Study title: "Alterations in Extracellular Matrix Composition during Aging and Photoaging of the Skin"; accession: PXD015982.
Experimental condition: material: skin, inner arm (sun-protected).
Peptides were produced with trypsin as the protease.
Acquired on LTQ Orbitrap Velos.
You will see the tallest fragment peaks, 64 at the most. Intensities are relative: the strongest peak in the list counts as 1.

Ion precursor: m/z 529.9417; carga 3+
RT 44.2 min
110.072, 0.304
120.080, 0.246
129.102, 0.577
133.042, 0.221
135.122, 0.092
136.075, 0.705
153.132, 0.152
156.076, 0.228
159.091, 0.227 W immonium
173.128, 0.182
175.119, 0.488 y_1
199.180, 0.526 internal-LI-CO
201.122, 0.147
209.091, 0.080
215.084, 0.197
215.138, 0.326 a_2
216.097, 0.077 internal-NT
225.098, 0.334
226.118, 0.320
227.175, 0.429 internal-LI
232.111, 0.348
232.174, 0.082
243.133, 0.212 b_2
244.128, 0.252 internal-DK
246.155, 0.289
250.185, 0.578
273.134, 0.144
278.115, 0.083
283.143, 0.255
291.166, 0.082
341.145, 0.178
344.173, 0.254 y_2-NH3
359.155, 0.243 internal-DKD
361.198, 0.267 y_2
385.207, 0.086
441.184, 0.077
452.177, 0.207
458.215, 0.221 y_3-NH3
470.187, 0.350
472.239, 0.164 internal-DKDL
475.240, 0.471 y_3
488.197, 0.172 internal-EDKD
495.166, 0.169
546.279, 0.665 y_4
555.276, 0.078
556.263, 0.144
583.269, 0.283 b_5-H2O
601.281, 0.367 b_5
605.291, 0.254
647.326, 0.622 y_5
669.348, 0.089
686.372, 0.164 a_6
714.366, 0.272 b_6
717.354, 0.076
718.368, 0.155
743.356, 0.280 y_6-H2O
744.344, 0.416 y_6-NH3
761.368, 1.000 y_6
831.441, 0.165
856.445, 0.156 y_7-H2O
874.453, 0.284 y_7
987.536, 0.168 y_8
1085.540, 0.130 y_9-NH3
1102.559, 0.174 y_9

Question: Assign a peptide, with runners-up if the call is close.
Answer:
1) IEDKDLINTANWR - 0.99